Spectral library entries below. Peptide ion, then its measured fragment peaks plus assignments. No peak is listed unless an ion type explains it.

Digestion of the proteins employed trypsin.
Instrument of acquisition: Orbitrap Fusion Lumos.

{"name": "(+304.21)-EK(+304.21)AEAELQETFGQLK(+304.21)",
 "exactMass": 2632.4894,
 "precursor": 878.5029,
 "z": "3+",
 "peak_list": [[242.151,3,"int(LQ)"],[258.109,3,"int(QE)"],[305.213,19,"tag ion"],[333.156,5,"int(FGQ)"],[433.785,3,"b2²⁺"],[434.255,11,"b1"],[451.318,100,"y1"],[469.302,4,"b3²⁺"],[533.821,25,"b4²⁺"],[564.402,62,"y2"],[569.341,19,"b5²⁺"],[633.861,84,"b6²⁺"],[675.436,9,"y3-NH3"],[690.403,56,"b7²⁺"],[692.462,17,"y3"],[732.455,8,"y4-NH3"],[749.481,77,"y4"],[754.431,54,"b8²⁺"],[818.953,53,"b9²⁺"],[819.454,64,"b9²⁺+i"],[860.468,24,"b10-H2O²⁺"],[860.972,30,"b10-H2O²⁺+i"],[869.479,35,"b10²⁺"],[869.979,42,"b10²⁺+i"],[896.548,37,"y5"],[971.522,14,"b12²⁺"],[997.599,30,"y6"],[1035.554,9,"b13²⁺"],[1066.635,10,"b4"],[1126.639,16,"y7"],[1137.672,4,"b5"],[1236.685,18,"y8-H2O"],[1237.681,88,"y8-NH3"],[1266.717,18,"b6"],[1367.790,4,"y9"],[1379.799,8,"b7"],[1507.866,6,"b8"],[1636.910,4,"b9"],[1637.914,5,"b9+i"]]}
How sure: 99%

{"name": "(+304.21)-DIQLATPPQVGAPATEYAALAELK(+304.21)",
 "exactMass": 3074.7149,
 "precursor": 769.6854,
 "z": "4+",
 "peak_list": [[136.075,45,"immonium Y"],[185.128,6,"int(LA)"],[201.086,3,"int(AE)"],[226.118,5,"int(PQ)"],[235.107,5,"int(YA)"],[252.134,7,"int(ATP-H2O)"],[270.145,3,"int(ATP)"],[305.213,5,"tag ion"],[314.170,4,"int(LAE)"],[323.171,17,"int(PPQ)"],[399.186,9,"int(PATE)"],[420.241,23,"b1"],[422.238,13,"int(PPQV)"],[451.319,100,"y1"],[479.260,6,"int(PPQVG)"],[533.324,24,"b2"],[550.297,24,"int(PPQVGA)"],[564.403,67,"y2"],[633.283,5,"int(PATEYA)"],[633.387,4,"a3"],[661.383,78,"b3"],[693.445,58,"y3"],[746.472,9,"y4-H2O"],[764.482,55,"y4"],[774.466,35,"b4"],[817.509,3,"a5"],[845.503,60,"b5"],[877.566,14,"y5"],[918.557,7,"a6"],[928.540,31,"b6-H2O"],[946.551,81,"b6"],[948.595,9,"y6"],[1017.063,2,"y17²⁺"],[1019.637,4,"y7"],[1065.591,8,"y18²⁺"],[1182.711,2,"y8"],[1477.833,1,"b12-H2O"],[1580.883,4,"y12"]]}
How sure: 99%

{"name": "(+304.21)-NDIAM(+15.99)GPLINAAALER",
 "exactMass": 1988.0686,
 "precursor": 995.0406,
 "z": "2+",
 "peak_list": [[175.118,3,"y1"],[305.213,2,"tag ion"],[391.261,3,"a1"],[400.218,1,"y3-NH3"],[419.256,4,"b1"],[488.281,2,"y4"],[506.288,2,"a2"],[534.282,22,"b2"],[559.317,2,"y5"],[619.371,6,"a3"],[630.353,2,"y6"],[647.365,11,"b3"],[718.403,12,"b4"],[727.371,2,"y7-NH3"],[744.395,4,"y7"],[801.438,4,"b5-CH4SO"],[857.482,3,"y8"],[858.461,3,"b6-CH4SO"],[865.438,4,"b5"],[922.464,2,"b6"],[963.039,100,"precursor-CH4SO²⁺"],[1067.614,7,"y10"],[1068.604,3,"b8-CH4SO"],[1104.602,1,"a8"],[1124.638,13,"y11"],[1132.595,1,"b8"],[1181.673,2,"b9-CH4SO"],[1207.672,9,"y12-CH4SO"],[1245.687,1,"b9"],[1271.670,2,"y12"],[1278.710,11,"y13-CH4SO"],[1342.709,2,"y13"],[1391.794,13,"y14-CH4SO"],[1437.776,1,"y14-H2O"],[1455.791,3,"y14"],[1506.826,4,"y15-CH4SO"]]}
How sure: 99%

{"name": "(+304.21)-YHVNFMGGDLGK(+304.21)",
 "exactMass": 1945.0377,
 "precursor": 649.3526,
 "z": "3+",
 "peak_list": [[110.071,11,"immonium H"],[214.119,2,"int(VN)"],[234.123,4,"int(NF-CO)"],[251.121,1,"int(FM-CO)"],[262.118,3,"int(NF)"],[279.116,1,"int(FM)"],[303.172,40,"b2²⁺"],[305.214,4,"tag ion"],[352.706,20,"b3²⁺"],[361.116,3,"int(MGGD)"],[409.727,100,"b4²⁺"],[451.319,10,"y1"],[468.277,31,"b1"],[483.261,31,"b5²⁺"],[508.341,37,"y2"],[548.781,3,"b6²⁺"],[577.290,4,"b7²⁺"],[577.341,7,"a2"],[605.336,39,"b2"],[621.425,17,"y3"],[654.806,3,"b9-NH3²⁺"],[663.317,7,"b9²⁺"],[676.410,3,"a3"],[704.404,11,"b3"],[736.452,4,"y4"],[790.452,1,"a4"],[793.472,8,"y5"],[818.448,6,"b4"],[832.484,2,"y6-H2O"],[850.494,26,"y6"],[937.518,1,"a5"],[965.514,2,"b5"],[981.534,9,"y7"],[1128.601,3,"y8"],[1242.644,2,"y9"]]}
How sure: 99%